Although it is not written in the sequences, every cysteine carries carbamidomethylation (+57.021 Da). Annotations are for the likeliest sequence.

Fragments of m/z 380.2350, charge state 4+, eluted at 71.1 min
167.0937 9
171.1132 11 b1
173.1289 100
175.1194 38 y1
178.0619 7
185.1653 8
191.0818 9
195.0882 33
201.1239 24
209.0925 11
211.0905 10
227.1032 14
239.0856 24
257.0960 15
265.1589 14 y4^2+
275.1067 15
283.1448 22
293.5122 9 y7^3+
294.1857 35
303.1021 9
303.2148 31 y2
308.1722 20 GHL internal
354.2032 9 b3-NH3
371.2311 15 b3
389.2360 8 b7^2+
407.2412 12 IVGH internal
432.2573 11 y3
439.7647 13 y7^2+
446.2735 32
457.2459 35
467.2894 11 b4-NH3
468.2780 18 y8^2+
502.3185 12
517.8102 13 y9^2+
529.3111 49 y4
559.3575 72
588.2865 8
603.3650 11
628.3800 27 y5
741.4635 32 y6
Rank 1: (+42.01)-KLSIVGHLVPEKR, probable
Modified residues: acetylation on the N-terminus
Calculated monoisotopic mass: 1516.9089 Da
Error: +1.3 ppm
Explained intensity: 40%
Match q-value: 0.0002
Observed mass: 1516.911 Da

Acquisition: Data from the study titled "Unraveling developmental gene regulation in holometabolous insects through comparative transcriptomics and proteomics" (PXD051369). The sample derives from Bombyx mori. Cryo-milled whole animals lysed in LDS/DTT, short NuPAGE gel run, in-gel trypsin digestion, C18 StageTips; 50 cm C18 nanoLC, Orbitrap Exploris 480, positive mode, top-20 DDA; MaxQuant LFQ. Recorded for this sample: material: whole animal; time: pupa, day 3 post-pupation; stage: pupa. The digest was prepared with trypsin. Mass spectrometer Orbitrap Exploris 480, fragmentation HCD.